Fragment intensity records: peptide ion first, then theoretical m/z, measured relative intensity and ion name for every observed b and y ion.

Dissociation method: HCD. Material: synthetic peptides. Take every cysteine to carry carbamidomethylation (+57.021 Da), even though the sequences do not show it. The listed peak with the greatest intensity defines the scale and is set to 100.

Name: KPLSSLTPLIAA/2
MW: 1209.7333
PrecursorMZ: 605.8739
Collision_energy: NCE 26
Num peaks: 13
161.092 35 y2+
274.176 7 y3+
339.239 3 b3+
412.747 15 b8++
426.271 2 b4+
469.289 28 b9++
484.313 9 y5+
525.832 30 b10++
561.350 14 b11++
626.387 4 b6+
727.435 26 b7+
937.572 100 b9+
1050.656 51 b10+

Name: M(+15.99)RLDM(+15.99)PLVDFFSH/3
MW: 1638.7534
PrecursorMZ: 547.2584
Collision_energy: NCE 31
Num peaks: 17
156.077 42 y1+
243.109 27 y2+
266.631 4 b4++
304.144 2 b2+
340.149 60 b5++
388.675 10 b6++
390.177 11 y3+
445.217 7 b7++
481.243 6 y8++
532.255 29 b4+
537.246 13 y4+
652.273 32 y5+
679.290 100 b5+
751.341 46 y6+
864.425 4 y7+
889.427 6 b7+
961.478 5 y8+

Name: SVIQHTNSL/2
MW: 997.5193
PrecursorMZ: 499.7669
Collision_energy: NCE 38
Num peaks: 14
110.071 69 imm H
132.102 46 y1+
187.108 100 b2+
219.134 40 y2+
300.192 7 b3+
333.177 2 y3+
428.250 3 b4+
434.225 5 y4+
565.309 9 b5+
571.283 68 y5+
699.342 10 y6+
780.400 5 b7+
812.426 21 y7+
867.432 3 b8+

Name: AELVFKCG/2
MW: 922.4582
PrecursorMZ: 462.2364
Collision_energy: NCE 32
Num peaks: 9
201.087 100 b2+
236.070 47 y2+
305.655 3 y5++
314.171 25 b3+
364.165 51 y3+
413.239 1 b4+
511.233 66 y4+
610.302 28 y5+
723.386 24 y6+

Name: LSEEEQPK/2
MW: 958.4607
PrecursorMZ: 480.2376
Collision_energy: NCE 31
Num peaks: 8
147.113 4 y1+
201.123 28 b2+
244.166 59 y2+
372.224 4 y3+
501.267 18 y4+
630.309 35 y5+
759.352 66 y6+
846.384 100 y7+

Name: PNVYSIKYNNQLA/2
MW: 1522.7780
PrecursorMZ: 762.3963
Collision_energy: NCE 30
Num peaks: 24
203.139 9 y2+
212.103 100 b2+
311.171 79 b3+
331.198 2 y3+
445.241 3 y4+
474.235 18 b4+
540.280 4 b9++
561.267 12 b5+
597.301 10 b10++
661.330 17 b11++
674.351 12 b6+
717.872 5 b12++
722.347 2 y6+
802.446 4 b7+
850.442 15 y7+
963.526 6 y8+
965.509 3 b8+
1050.558 16 y9+
1079.552 6 b9+
1193.595 6 b10+
1213.621 17 y10+
1312.690 5 y11+
1321.654 5 b11+
1426.733 3 y12+